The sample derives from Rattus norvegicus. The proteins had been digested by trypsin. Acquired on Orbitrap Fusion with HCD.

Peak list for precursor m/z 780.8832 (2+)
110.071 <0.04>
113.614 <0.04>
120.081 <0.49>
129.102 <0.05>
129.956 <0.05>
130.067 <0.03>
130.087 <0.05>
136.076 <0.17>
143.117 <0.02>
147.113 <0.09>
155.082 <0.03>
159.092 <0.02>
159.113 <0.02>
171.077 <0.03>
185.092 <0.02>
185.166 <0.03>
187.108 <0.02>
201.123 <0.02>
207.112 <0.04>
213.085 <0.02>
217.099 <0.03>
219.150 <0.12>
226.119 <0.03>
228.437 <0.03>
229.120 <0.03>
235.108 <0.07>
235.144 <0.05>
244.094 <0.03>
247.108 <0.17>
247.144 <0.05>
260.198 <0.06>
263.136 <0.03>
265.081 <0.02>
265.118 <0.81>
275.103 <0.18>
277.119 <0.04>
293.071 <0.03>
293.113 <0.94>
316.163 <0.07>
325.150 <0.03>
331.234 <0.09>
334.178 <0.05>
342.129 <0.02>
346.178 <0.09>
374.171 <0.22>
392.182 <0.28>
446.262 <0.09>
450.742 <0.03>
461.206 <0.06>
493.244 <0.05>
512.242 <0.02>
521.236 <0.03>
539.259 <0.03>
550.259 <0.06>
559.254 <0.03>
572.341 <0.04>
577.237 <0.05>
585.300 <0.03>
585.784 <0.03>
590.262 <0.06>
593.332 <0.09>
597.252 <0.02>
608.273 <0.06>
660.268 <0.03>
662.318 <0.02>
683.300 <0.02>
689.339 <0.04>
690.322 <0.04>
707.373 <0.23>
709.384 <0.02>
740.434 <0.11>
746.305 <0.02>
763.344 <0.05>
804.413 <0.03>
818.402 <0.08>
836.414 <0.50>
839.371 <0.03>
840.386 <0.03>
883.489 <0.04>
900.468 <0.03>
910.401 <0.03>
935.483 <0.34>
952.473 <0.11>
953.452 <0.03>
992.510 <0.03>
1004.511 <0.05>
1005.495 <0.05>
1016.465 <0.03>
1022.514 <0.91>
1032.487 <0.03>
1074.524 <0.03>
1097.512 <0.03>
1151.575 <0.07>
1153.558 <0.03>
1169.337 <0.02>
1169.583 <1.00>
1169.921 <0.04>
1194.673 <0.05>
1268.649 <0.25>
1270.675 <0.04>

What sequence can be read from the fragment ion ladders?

Since the precursor at m/z 780.8832 has charge 2+, its neutral mass is 1559.752 Da.

In the y series, reading runs from the C-terminus and begins at water plus a proton (19.018):
y1 147.113: +128.095 = K
y2 260.198: +113.085 = L/I
y3 331.234: +71.036 = A
y4 446.262: +115.028 = D
y5 593.332: +147.070 = F
y6 707.373: +114.041 = N
y7 836.414: +129.041 = E
y8 935.483: +99.069 = V
y9 1022.514: +87.031 = S
y10 1169.583: +147.069 = F
y11 1268.649: +99.066 = V
What remains between the final y ion and the whole peptide (MH+)? 292.11 = a gap that may be E + Y (this step gives no order)

Stepping through the b ions from the N-terminus, beginning from a proton (1.007):
b2 293.113: +292.106 = a gap that may be E + Y (this step gives no order)
b3 392.182: +99.069 = V

So far the sequence reads [292.106 Da]VFSVENFDALK, with masses in place of the unread parts. L stands for leucine or isoleucine, which have the same mass.

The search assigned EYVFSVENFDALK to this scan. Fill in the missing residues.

The gap of 292.106 is EY, calculated 292.106.
Calculated mass 1559.751 Da; observed 1559.752 Da.

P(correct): 0.99
Assigned peaks: imm F at 120.081 | y1-H2O at 129.102 | y1-NH3 at 130.087 | imm Y at 136.076 | y1 at 147.113 | internal-SV-CO at 159.113 | internal-SV at 187.108 | internal-VE-CO at 201.123 | internal-FS-CO at 207.112 | internal-FS-H2O at 217.099 | internal-VF-CO at 219.150 | internal-VE at 229.120 | internal-FS at 235.108 | internal-EN at 244.094 | internal-VF at 247.144 | y2 at 260.198 | a2 at 265.118 | b2-H2O at 275.103 | b2 at 293.113 | internal-VFS-H2O at 316.163 | y3 at 331.234 | internal-VFS at 334.178 | b3-H2O at 374.171 | b3 at 392.182 | y4 at 446.262 | b4-H2O at 521.236 | y10²⁺ at 585.300 | y5 at 593.332 | b5-H2O at 608.273 | y6 at 707.373 | y7-H2O at 818.402 | y7 at 836.414 | y8 at 935.483 | y9-H2O at 1004.511 | y9-NH3 at 1005.495 | y9 at 1022.514 | y10-H2O at 1151.575 | y10 at 1169.583 | y11 at 1268.649